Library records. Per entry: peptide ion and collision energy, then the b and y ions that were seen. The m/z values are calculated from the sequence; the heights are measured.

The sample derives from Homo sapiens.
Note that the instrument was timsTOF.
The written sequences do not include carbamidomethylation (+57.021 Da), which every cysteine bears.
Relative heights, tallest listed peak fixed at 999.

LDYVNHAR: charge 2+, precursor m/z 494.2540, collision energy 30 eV
596.326; 999 = y5 | 497.258; 627 = y4 | 759.390; 423 = y6 |
874.417; 408 = y7 | 383.215; 219 = y3 | 392.182; 199 = b3

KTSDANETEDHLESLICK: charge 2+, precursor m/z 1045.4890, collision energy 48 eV
976.422; 999 = b9 | 620.344; 856 = y5 | 847.379; 678 = b8 |
420.228; 606 = y3 | 749.386; 595 = y6 | 746.332; 571 = b7 |
432.209; 274 = b4 | 1470.634; 274 = b13

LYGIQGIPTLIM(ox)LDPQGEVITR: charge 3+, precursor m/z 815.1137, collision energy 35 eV
488.319; 999 = y4 | 674.383; 888 = y6 | 334.176; 755 = b3 |
564.306; 674 = y10++ | 632.340; 651 = b6 | 450.251; 637 = y8++ |
1127.605; 562 = y10 | 617.362; 533 = y5 | 389.251; 503 = y3 |
802.442; 488 = y7 | 745.424; 451 = b7 | 447.260; 437 = b4 |
899.495; 429 = y8 | 277.155; 422 = b2 | 1169.693; 407 = b11 |
575.319; 326 = b5 | 1014.521; 318 = y9 | 1056.609; 289 = b10 |
943.525; 237 = b9

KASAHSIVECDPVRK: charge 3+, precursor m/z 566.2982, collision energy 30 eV
499.335; 999 = y4 | 749.378; 815 = y13++ | 784.896; 622 = y14++ |
601.814; 528 = y10++ | 397.730; 508 = b8++ | 248.137; 483 = b5++ |
903.435; 471 = y7 | 670.343; 430 = y11++ | 501.755; 364 = y8++ |
582.299; 360 = b6 | 599.780; 356 = b11++ | 402.282; 336 = y3 |
303.214; 332 = y2 | 1002.504; 323 = y8 | 697.840; 319 = b13++ |
387.700; 315 = y6++ | 1115.588; 303 = y9 | 695.383; 287 = b7 |
291.653; 266 = b6++ | 923.495; 254 = b9 | 774.393; 237 = y6 |
794.452; 233 = b8 | 452.221; 197 = y7++ | 614.362; 197 = y5 |
495.267; 172 = b5 | 775.891; 147 = b14++ | 348.195; 115 = b7++

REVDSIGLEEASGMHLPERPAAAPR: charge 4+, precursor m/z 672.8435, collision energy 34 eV
757.384; 999 = b7 | 701.872; 816 = y13++ | 673.362; 809 = y12++ |
870.468; 768 = b8 | 745.388; 748 = y14++ | 539.312; 720 = y10++ |
995.002; 605 = y19++ | 780.907; 598 = y15++ | 607.841; 571 = y11++ |
806.375; 571 = b15++ | 738.437; 550 = y7 | 911.444; 530 = b17++ |
482.770; 517 = y9++ | 272.172; 496 = y2 | 435.738; 496 = b8++ |
909.949; 489 = y17++ | 286.151; 476 = b2 | 587.278; 415 = b5 |
999.511; 408 = b9 | 845.428; 353 = y16++ | 700.362; 265 = b6 |
500.246; 238 = b4 | 564.780; 190 = b10++ | 582.336; 170 = y6 |
1128.553; 82 = b10 | 672.326; 61 = b13++

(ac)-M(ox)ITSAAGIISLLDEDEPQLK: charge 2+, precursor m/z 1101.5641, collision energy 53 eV
485.308; 999 = y4 | 1086.531; 776 = y9 | 614.351; 752 = y5 |
858.420; 646 = y7 | 1399.731; 282 = y12 | 1286.647; 259 = y11 |
729.378; 118 = y6